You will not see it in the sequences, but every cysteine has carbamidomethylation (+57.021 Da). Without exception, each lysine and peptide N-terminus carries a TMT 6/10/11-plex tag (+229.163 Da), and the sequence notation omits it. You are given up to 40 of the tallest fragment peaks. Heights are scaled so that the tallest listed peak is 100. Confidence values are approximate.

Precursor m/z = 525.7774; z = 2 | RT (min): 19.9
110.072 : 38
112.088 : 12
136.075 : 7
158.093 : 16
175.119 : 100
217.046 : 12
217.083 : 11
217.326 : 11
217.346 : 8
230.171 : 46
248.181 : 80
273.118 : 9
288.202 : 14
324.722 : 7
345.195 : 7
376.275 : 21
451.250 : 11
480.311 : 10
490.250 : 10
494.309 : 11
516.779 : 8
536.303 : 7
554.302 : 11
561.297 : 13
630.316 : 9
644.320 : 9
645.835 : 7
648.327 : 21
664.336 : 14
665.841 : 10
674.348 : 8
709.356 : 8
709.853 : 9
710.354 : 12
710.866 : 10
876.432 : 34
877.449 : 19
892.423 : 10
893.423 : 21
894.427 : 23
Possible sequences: {"MEASIDR": "fairly high"}
Intensity explained: 40%
Cleavages seen: 4 of 6
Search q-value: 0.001
Measured neutral mass: 1049.540 Da
Order not fixed by the main ion series: M1-E2, I5-D6
What each peak is:
* 112.088 = immonium R-NH3
* 158.093 = y1-NH3
* 175.119 = y1
* 230.171 = intact tag
* 273.118 = y2-NH3
* 490.250 = b2
* 516.779 = precursor-H2O++
* 561.297 = b3
* 630.316 = b4-H2O
* 648.327 = b4
* 876.432 = b6

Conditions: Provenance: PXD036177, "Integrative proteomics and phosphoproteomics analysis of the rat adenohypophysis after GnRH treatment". Source organism: Rattus norvegicus. Conditions of this sample: material: adenohypophysis; multiplexed conditions: negative control and GnRH (gonadorelin) treated. Digestion enzyme: trypsin. Spectra were recorded on Q Exactive HF using HCD fragmentation.